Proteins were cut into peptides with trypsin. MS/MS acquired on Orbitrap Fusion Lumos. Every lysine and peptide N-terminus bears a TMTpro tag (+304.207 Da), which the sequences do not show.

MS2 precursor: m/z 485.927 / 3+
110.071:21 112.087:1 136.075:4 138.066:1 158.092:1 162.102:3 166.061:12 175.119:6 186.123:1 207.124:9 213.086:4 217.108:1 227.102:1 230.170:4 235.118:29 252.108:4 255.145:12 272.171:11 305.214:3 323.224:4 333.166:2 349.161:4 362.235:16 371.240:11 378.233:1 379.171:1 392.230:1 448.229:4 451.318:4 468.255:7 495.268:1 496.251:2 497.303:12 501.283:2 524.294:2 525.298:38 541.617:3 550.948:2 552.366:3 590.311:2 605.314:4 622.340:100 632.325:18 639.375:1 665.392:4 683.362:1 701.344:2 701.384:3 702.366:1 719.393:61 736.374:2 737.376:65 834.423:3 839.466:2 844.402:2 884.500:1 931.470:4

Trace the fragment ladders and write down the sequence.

Taking the precursor at m/z 485.927 with its charge of 3+, we get a neutral mass of 1454.759 Da.

y series, reading in from the C-terminus, initial value water plus a proton (19.018):
y1 175.119: +156.101 = R
y2 272.171: +97.052 = P
y3 371.240: +99.069 = V
y(n) 719.393: +348.153 = an unread stretch
y(n) 931.470: +212.077 = a gap (could be D + P, in either order)
Subtract the last y ion from the whole peptide (MH+): 524.30 = a gap (could be G + Y, after taking off the terminal +304.21, in either order)

b series, read from the N-terminus, beginning at a proton (1.007):
b1 362.235: +361.228 = G with the terminal +304.21
b2 525.298: +163.063 = Y
b4 737.376: +212.078 = a gap (could be D + P, in either order)
b5 834.423: +97.047 = P

Joining the ladders at b 834.423 and y 371.240: 251.11 = a gap (could be H + N, in either order)

From these steps alone: GY(212.078 Da)P(251.11 Da)VPR.

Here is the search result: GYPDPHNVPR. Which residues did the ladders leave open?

212.078 Da is PD, whose residues add up to 212.080.
251.11 Da is HN, whose residues add up to 251.102.
The peptide's calculated mass is 1454.759 Da.

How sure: 99%
Fragment assignments: Imm-H (110.071); Imm-R-NH3 (112.087); Imm-Y (136.075); y1-NH3 (158.092); y1 (175.119); y3 2+ (186.123); internal-PH-CO (207.124); internal-PD (213.086); internal-PH (235.118); internal-HN (252.108); y2-NH3 (255.145); y2 (272.171); whole tag (305.214); internal-PHN (349.161); b1 (362.235); y3 (371.240); internal-PHNV (448.229); y4-NH3 (468.255); a2 (497.303); b2 (525.298); y5-NH3 (605.314); b9-H2O 2+ (632.325); y6-NH3 (702.366); y6 (719.393); b4 (737.376); b5 (834.423); y8 (931.470)